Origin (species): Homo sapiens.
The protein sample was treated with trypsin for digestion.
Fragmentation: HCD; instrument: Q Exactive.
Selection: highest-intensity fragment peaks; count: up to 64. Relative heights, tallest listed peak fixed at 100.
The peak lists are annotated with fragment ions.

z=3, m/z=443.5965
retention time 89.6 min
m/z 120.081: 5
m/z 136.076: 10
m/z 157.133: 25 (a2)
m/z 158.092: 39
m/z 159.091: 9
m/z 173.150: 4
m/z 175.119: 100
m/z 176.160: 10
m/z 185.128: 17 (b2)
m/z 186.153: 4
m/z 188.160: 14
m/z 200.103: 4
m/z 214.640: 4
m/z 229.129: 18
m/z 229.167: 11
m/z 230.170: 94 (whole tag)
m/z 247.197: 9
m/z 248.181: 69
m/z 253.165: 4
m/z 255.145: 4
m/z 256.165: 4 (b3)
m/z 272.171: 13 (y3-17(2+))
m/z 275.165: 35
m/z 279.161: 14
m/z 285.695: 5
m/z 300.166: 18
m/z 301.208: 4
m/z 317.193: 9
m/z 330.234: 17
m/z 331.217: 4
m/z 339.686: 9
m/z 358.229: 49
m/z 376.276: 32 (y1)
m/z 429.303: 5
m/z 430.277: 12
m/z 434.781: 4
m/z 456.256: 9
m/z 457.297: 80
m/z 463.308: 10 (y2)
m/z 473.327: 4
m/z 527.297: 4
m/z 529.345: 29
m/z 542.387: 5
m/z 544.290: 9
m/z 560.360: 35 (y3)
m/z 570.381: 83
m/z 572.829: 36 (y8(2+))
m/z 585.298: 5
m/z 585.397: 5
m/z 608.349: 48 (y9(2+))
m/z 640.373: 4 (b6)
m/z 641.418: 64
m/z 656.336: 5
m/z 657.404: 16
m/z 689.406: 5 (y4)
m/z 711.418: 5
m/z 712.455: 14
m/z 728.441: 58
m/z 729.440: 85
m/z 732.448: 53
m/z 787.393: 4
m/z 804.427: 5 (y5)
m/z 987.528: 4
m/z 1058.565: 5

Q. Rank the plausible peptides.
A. LAALRDEPSK[TMT6plex]
Match probability: 0.99